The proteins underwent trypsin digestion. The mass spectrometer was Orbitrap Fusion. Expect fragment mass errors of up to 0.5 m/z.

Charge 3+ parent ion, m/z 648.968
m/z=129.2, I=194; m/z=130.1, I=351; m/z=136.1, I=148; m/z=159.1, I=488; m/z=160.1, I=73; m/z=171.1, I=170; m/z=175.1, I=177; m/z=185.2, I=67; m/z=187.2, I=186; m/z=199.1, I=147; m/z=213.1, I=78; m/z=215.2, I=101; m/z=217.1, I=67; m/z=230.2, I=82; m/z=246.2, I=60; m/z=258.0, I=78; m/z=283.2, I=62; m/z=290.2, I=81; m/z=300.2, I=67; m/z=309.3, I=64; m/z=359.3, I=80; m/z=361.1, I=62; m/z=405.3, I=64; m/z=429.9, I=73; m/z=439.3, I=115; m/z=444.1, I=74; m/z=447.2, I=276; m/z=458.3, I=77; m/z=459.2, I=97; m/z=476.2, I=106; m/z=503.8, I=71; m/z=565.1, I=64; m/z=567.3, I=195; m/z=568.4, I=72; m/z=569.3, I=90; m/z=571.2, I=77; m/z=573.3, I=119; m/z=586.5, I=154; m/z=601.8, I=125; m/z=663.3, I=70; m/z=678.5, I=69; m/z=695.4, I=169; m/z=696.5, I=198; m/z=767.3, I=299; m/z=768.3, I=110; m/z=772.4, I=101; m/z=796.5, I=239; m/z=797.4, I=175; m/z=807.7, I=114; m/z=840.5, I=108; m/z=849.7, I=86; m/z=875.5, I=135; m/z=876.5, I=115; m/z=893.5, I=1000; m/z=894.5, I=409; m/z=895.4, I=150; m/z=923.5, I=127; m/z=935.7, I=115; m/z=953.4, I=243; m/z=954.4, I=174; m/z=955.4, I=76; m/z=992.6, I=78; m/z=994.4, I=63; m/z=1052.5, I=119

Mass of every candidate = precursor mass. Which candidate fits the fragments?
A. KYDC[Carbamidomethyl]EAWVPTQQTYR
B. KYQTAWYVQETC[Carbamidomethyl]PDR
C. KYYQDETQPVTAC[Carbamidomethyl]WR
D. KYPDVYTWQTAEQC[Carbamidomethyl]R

A = KYDC[Carbamidomethyl]EAWVPTQQTYR. Tally of matched b and y ions: 12 for A, 2 for B, 2 for C and 3 for D.

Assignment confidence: almost certain
Matched peaks:
136.1,imm Y
159.1,imm W
175.1,y1
439.3,y3
447.2,y7^2+
567.3,y4 or b4
695.4,y5
696.5,b5
767.3,b6
768.3,b6 13C
796.5,y6
875.5,y7-18
893.5,y7
894.5,y7 13C
953.4,b7
954.4,b7 13C
992.6,y8
1052.5,b8